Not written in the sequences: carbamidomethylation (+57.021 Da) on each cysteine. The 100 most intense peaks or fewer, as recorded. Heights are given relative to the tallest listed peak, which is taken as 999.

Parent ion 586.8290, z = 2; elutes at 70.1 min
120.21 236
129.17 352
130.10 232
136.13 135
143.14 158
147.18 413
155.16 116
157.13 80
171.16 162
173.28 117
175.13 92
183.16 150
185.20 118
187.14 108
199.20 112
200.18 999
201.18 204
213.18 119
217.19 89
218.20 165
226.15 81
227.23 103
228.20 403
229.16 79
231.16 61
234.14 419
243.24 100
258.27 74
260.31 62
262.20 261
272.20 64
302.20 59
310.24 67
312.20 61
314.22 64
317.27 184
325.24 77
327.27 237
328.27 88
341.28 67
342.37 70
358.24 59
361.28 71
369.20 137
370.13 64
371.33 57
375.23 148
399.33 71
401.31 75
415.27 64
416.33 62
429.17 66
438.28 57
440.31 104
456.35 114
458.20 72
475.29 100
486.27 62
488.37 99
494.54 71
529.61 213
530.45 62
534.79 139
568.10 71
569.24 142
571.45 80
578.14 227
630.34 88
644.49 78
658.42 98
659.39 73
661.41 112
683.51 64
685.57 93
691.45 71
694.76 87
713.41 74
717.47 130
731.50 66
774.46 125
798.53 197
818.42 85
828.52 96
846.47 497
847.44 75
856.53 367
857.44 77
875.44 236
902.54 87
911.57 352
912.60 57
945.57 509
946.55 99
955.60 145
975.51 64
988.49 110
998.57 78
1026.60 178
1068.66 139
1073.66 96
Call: NLVEELNTLK 0.99
Molecular formula: C51H89N13O18
Monoisotopic mass: 1171.6449 Da
Bond coverage: 7 of 9
Species: Salmonella phage
Neutral mass: 1171.643 Da
Order not shown by the fragments: N1-L2, E5-L6
What each peak is: y1-H2O = 129.17; y1 = 147.18; a2 = 200.18; b2 = 228.20; y2-NH3 = 243.24; y2 = 260.31; b3-NH3 = 310.24; b3 = 327.27; y3 = 361.28; b4-H2O = 438.28; b4 = 456.35; y4 = 475.29; y5-NH3 = 571.45; parent-H2O 2+ = 578.14; y6 = 717.47; y7-H2O = 828.52; y7 = 846.47; y7 isotope = 847.44; y8 = 945.57; y8 isotope = 946.55; a9 = 998.57; b9 = 1026.60

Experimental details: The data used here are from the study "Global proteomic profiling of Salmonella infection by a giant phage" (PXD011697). In terms of species, the sample is from Salmonella phage SPN3US. Recorded for this sample: material: cells; medium: M9CA medium with glucose. The sample was digested using trypsin. Measurements were performed with Orbitrap Fusion Lumos as the instrument. Fragments were measured at unit resolution, so match them within 0.5 m/z.